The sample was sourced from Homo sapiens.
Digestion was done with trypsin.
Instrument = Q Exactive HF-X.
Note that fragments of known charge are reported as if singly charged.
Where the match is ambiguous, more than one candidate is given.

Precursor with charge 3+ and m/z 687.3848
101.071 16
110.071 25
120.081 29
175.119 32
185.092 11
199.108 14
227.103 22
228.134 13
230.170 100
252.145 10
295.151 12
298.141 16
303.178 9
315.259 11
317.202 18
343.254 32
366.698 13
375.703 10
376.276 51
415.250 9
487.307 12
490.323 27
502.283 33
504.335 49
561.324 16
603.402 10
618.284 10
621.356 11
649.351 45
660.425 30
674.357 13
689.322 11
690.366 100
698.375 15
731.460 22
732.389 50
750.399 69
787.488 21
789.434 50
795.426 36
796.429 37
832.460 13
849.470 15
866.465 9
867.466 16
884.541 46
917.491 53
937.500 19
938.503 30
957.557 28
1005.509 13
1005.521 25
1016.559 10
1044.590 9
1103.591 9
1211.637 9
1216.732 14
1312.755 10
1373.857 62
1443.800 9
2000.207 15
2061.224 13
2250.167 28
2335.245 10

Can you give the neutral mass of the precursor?
The calculation (m/z − 1.00728) × 3 returns 2059.133 Da.

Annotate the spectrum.
376.276 y1+ +K[TMT6plex], 504.335 y2+ +Q, 603.402 y3+ +V, 660.425 y4+ +G, 731.460 y5+ +A, 957.557 y7+ +PE, 1044.590 y8+ +S, 317.202 b1+ +[TMT6plex]-S, 561.324 b3+ +PF, 690.366 b4+ +E, 789.434 b5+ +V, 917.491 b6+ +Q, 1016.559 b7+ +V, 1103.591 b8+ +S, 487.307 y2-NH3+, 228.134 int AGV, 298.141 int PEA, 101.071 imm(Q), 120.081 imm(F), 230.170 whole tag

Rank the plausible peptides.
[TMT6plex]-SPFEVQVSPEAGVQK[TMT6plex]
Estimated confidence: 99%
Alternative assignments: none

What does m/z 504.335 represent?
The peak at m/z 504.335 is assigned to y2+, which represents the last 2 residues (QK), charge 1+.

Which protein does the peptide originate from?
Filamin-C (FLNC, Q14315), residues 559 to 573.

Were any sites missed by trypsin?
Missed cleavages: none.